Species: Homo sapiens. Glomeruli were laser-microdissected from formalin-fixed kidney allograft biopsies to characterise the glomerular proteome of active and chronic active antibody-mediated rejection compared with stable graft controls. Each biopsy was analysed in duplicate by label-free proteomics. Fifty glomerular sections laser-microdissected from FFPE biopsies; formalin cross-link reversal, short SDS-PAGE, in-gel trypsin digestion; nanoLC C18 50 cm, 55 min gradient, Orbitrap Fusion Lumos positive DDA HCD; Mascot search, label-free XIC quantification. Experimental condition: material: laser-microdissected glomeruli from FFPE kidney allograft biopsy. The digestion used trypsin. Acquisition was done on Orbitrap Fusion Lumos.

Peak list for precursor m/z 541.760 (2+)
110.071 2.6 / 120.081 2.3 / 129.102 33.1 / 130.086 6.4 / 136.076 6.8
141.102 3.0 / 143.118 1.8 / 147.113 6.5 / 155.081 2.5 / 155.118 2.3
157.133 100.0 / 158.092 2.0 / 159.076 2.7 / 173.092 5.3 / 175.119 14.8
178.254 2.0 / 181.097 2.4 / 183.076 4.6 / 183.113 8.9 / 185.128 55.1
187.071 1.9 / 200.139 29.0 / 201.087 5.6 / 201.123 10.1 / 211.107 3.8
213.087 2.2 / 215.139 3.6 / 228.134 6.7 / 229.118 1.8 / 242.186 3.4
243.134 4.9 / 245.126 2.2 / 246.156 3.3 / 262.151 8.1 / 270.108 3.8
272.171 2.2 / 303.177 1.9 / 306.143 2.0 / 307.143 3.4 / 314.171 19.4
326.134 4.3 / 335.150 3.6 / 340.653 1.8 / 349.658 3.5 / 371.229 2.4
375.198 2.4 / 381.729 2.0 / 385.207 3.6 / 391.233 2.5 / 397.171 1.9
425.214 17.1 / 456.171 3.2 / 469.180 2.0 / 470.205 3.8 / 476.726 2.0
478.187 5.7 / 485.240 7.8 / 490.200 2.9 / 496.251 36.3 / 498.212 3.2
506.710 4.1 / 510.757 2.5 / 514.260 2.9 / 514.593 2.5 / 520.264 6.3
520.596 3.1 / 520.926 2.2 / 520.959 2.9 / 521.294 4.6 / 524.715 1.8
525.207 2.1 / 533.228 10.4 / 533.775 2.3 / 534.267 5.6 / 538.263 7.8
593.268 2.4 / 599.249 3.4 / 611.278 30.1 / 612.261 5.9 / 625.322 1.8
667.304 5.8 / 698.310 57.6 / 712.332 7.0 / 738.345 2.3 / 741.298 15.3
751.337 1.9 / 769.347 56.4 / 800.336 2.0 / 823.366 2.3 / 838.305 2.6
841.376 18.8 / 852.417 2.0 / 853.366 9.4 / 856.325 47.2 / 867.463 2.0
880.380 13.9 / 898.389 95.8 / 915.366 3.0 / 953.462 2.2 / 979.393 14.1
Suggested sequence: AIEASN[+0.9840]AYSR, 0.99
Explained intensity: 58%
From protein: Laminin subunit alpha-5 (LAMA5, O15230)
Taxon: Homo sapiens
Precursor neutral mass: 1081.505 Da
Labelled peaks:
| m/z | ion |
|---|---|
| 136.076 | immonium Y |
| 157.133 | a2+ |
| 158.092 | y1-NH3+ |
| 159.076 | internal-AS |
| 173.092 | internal-EA-CO |
| 175.119 | y1+ |
| 183.076 | internal-EA-H2O |
| 185.128 | b2+ |
| 187.071 | internal-N[+0.9840]A |
| 201.087 | internal-EA |
| 215.139 | internal-IE-CO |
| 243.134 | internal-IE |
| 245.126 | y2-NH3+ |
| 262.151 | y2+ |
| 306.143 | y5++ |
| 314.171 | b3+ |
| 340.653 | y6-H2O++ |
| 349.658 | y6++ |
| 385.207 | b4+ |
| 425.214 | y3+ |
| 496.251 | y4+ |
| 593.268 | y5-H2O+ |
| 611.278 | y5+ |
| 698.310 | y6+ |
| 751.337 | y7-H2O+ |
| 769.347 | y7+ |
| 880.380 | y8-H2O+ |
| 898.389 | y8+ |